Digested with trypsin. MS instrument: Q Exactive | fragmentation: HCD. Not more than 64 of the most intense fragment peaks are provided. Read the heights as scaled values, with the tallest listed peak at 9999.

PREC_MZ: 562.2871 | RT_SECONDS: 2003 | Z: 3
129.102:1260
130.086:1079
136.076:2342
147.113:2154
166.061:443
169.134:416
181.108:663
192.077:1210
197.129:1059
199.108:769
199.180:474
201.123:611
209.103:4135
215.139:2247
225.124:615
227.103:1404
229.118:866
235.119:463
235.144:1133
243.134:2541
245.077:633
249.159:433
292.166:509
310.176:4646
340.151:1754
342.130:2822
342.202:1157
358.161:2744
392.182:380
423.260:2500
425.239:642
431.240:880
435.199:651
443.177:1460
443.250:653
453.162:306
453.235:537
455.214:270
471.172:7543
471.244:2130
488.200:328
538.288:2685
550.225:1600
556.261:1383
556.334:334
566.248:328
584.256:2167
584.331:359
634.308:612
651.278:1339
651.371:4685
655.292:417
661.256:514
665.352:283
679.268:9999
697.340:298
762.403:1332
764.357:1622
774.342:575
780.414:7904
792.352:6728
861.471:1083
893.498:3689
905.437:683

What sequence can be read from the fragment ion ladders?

The precursor is at m/z 562.2871, its charge is 3+, and its neutral mass is 1683.839 Da.

In the y series, reading runs from the C-terminus and begins at water plus a proton (19.018):
y1 147.113: +128.095 = K
y2 310.176: +163.063 = Y
y3 423.260: +113.084 = L/I
y4 538.288: +115.028 = D
y5 651.371: +113.083 = L/I
y6 780.414: +129.043 = E
y7 893.498: +113.084 = L/I
Mass difference, last y ion to MH+: 791.35 = residues left unassigned

b series from the N-terminal end, starting value H+ (1.007):
b2 209.103: +208.096 = a mass that would fit A + H
b4 435.199: +226.096 = a mass that would fit E + P
b5 550.225: +115.026 = D
b6 679.268: +129.043 = E
b7 792.352: +113.084 = L/I
b8 905.437: +113.085 = L/I

What the steps support is <208.096><226.096>DELLELDLYK; they leave the rest open. Each L may be isoleucine.

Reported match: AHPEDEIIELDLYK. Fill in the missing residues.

AH weighs 208.096, for the gap of 208.096.
PE weighs 226.095, for the gap of 226.096.
The whole peptide comes to 1683.836 Da, against 1683.839 measured.

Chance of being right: 0.99
Fragment ions:
- 679.27: b6
- 780.41: y6
- 471.17: int. PEDE
- 792.35: b7
- 651.37: y5
- 310.18: y2
- 209.10: b2
- 893.50: y7
- 342.13: int. PED
- 358.16: int. DEI
- 538.29: y4
- 243.13: int. EI
- 423.26: y3
- 136.08: imm. Y
- 215.14: int. EI-CO
- 584.26: int. PEDEI
- 147.11: y1
- 471.24: int. DEII
- 340.15: int. DEI-H2O
- 764.36: a7
- 550.23: b5
- 227.10: int. PE
- 651.28: a6
- 762.40: y6-H2O
- 129.10: y1-H2O
- 342.20: int. LDL
- 130.09: y1-NH3
- 229.12: int. LD
- 199.11: int. PE-CO
- 905.44: b8
- 181.11: a2
- 435.20: b4
- 245.08: int. ED
- 225.12: int. EI-H2O
- 201.12: int. LD-CO
- 774.34: b7-H2O
- 661.26: b6-H2O
- 292.17: y2-H2O
- 235.12: int. HP
- 392.18: int. DLY
- 697.34: int. PEDEII